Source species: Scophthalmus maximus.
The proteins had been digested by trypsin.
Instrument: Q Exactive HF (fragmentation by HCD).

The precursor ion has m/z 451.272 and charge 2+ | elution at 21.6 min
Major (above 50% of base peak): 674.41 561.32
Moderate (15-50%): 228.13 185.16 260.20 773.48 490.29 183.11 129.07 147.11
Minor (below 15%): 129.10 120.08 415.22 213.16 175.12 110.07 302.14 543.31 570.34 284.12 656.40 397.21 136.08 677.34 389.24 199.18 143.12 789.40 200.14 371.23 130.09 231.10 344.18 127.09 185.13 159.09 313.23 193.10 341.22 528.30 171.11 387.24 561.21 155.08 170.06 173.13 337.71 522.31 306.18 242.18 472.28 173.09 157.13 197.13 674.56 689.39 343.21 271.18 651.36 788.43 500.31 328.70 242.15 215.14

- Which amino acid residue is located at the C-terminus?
  Lysine [K].

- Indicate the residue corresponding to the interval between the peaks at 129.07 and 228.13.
  They sit 99.06 apart, and that matches valine (V) (residue mass 99.07).

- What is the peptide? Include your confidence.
  GAVLATELK
Posterior probability: 0.99

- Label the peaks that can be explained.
  129.07 → b2
129.10 → y1-H2O
130.09 → y1-NH3
143.12 → internal AV-CO
147.11 → y1
155.08 → internal AT-H2O
157.13 → internal LA-CO
171.11 → internal AV
173.09 → internal AT
185.13 → internal LA
185.16 → internal VL-CO
200.14 → a3
213.16 → internal VL
228.13 → b3
231.10 → internal TE
242.18 → y2-H2O
260.20 → y2
284.12 → internal ATE-H2O
302.14 → internal ATE
313.23 → a4
328.70 → y6-H2O++
337.71 → y6++
341.22 → b4
344.18 → internal TEL
371.23 → y3-H2O
389.24 → y3
415.22 → internal LATE
472.28 → y4-H2O
490.29 → y4
543.31 → y5-H2O
561.32 → y5
656.40 → y6-H2O
674.41 → y6
773.48 → y7

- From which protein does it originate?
  Eukaryotic translation initiation factor 3 subunit D (EIF3D, A0A6A4SIZ3), residues 489 to 497.

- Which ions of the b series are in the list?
  b2, b3 and b4.

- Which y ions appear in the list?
  y1, y2, y3, y4, y5, y6 and y7.